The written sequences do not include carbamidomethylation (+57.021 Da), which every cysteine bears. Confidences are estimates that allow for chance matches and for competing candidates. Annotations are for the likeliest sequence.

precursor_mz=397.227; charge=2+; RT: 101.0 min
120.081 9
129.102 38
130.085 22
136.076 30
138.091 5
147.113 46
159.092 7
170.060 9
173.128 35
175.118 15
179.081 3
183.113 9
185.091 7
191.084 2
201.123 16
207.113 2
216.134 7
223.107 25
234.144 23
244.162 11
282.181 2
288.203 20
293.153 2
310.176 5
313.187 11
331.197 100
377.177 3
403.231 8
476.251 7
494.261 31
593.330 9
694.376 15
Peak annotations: 147.113 = y1, 234.144 = y2, 331.197 = y3, 494.261 = y4, 593.330 = y5, 694.376 = y6, 201.123 = b2, 129.102 = y1-H2O, 130.085 = y1-NH3, 216.134 = y2-H2O, 313.187 = y3-H2O, 476.251 = y4-H2O, 183.113 = b2-H2O, 282.181 = b3-H2O, 173.128 = a2, 185.091 = PS internal, 136.076 = imm. Y
Proposed sequence: VTVYPSK
Reliability: very high
Next best: n/a
Modified residues: none; Theoretical neutral mass: 792.4382 Da; Backbone bonds with an ion: 6 of 6; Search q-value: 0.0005; Order not shown by the fragments: none

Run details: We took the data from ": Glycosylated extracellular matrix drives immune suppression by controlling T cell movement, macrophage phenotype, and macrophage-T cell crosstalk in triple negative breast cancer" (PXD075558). Species of origin: Homo sapiens. The protein sample was treated with trypsin for digestion. MS used: Q Exactive.